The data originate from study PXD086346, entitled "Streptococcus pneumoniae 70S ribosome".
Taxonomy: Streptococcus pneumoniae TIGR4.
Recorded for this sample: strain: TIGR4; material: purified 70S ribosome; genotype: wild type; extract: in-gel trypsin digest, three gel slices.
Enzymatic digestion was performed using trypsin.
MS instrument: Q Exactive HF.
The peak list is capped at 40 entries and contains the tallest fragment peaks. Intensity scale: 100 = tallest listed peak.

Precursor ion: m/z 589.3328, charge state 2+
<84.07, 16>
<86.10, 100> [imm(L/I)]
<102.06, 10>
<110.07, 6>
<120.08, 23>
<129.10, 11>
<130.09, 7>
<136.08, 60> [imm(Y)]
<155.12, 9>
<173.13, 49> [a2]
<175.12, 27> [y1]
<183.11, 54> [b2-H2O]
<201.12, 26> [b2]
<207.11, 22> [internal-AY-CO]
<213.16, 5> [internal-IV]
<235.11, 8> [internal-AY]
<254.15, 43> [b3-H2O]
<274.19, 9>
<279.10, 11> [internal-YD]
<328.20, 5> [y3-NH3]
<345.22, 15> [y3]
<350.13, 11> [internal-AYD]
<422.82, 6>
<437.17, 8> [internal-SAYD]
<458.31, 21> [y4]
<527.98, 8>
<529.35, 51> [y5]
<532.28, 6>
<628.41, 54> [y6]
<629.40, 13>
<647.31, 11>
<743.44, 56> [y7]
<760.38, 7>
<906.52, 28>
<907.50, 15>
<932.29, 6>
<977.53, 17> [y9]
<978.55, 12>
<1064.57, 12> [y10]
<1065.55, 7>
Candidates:
1. LSAYDVAIVAR, probability 0.99
PTMs: none
Elemental formula: C53H88N14O16
Monoisotopic mass: 1176.6503 Da
Precursor mass error: +0.7 ppm
From protein: serine-type D-Ala-D-Ala carboxypeptidase (dacA, A0A0H2UPH1)
Residues: 183-193
Organism: Streptococcus pneumoniae
Observed mass: 1176.651 Da
Order not shown by the fragments: A3-Y4, V9-A10